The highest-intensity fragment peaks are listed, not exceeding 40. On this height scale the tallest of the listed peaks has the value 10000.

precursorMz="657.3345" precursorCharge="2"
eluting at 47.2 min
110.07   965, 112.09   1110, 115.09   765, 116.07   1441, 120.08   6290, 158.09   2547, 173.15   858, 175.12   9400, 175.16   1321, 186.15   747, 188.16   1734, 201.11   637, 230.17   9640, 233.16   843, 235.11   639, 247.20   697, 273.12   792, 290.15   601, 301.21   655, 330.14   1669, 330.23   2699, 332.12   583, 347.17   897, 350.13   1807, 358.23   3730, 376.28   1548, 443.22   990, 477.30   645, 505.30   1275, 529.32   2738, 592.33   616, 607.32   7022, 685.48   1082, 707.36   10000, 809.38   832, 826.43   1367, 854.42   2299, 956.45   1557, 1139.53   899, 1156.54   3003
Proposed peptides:
1) [+229.1629]-QFSDFLGDR	firm, 99%
Calculated monoisotopic mass: 1312.6615 Da | Matched intensity: 78% | Neutral mass: 1312.654 Da
Fragment annotation:
m/z 112.09: imm. R-17
m/z 120.08: imm. F
m/z 158.09: y1-17
m/z 175.12: y1
m/z 230.17: intact tag
m/z 235.11: int. FS
m/z 273.12: y2-17
m/z 290.15: y2
m/z 330.14: y3-17
m/z 330.23: a1
m/z 332.12: int. FSD-18
m/z 347.17: y3
m/z 350.13: int. FSD
m/z 358.23: b1
m/z 443.22: y4-17
m/z 477.30: a2
m/z 505.30: b2
m/z 592.33: b3
m/z 607.32: y5
m/z 707.36: b4
m/z 809.38: y7
m/z 826.43: a5
m/z 854.42: b5
m/z 956.45: y8

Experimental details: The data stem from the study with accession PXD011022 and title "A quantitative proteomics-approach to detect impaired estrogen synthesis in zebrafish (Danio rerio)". The sample under study is from Danio rerio. Zebrafish were exposed for 21 days to the aromatase inhibitor fadrozole at 0, 0.1, 1 and 10 µg/L in a fish short-term reproduction assay to link aromatase inhibition with reproductive effects. Liver and gonad proteomes of each sex were quantified by TMT-6plex, with the dose groups and replicates pooled into one multiplexed run per tissue. The sample: material: testis; time: 21 days exposure. Proteins were subjected to digestion with trypsin. Spectra from Q Exactive.